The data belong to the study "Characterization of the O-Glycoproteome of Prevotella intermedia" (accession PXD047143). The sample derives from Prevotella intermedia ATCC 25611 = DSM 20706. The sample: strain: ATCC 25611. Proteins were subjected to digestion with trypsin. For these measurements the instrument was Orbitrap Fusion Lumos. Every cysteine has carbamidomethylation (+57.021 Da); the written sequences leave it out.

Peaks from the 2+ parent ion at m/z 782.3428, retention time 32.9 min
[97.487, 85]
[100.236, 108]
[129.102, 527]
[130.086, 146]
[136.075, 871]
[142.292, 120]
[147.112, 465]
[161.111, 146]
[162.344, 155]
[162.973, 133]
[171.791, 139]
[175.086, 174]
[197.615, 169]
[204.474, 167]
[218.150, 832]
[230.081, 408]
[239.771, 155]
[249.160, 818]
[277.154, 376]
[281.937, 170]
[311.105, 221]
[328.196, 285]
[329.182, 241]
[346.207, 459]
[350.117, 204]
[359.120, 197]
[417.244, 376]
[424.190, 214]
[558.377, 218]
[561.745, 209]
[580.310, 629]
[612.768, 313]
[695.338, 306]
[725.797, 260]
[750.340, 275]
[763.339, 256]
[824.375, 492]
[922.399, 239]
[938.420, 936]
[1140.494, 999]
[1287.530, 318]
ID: LYM[Oxidation]W[Oxidation]NEDYAQAK - 0.90
Molecular formula: C70H98N16O23S | Calculated monoisotopic mass: 1562.6711 Da | Mass error: -0.1 ppm | Intensity explained: 77% | Precursor neutral mass: 1562.671 Da | Residues the ladder does not order: none
Labelled peaks: y(1) +K = 147.112, y(2) +A = 218.150, y(3) +Q = 346.207, y(4) +A = 417.244, y(5) +Y = 580.310, y(6) +D = 695.338, y(7) +E = 824.375, y(8) +N = 938.420, y(9) +W[Oxidation] = 1140.494, y(10) +M[Oxidation] = 1287.530, y(11)++ +Y = 725.797, b(2) +LY = 277.154, b(3) +M[Oxidation] = 424.190, y(1)-H2O = 129.102, y(1)-NH3 = 130.086, y(3)-H2O = 328.196, y(3)-NH3 = 329.182, y(9)-H2O++ = 561.745, a(2) = 249.160, prec-CH4SO++ = 750.340, int. YM[Oxidation] = 311.105, int. M[Oxidation]W[Oxidation] = 350.117, int. NED = 359.120, immonium Y = 136.075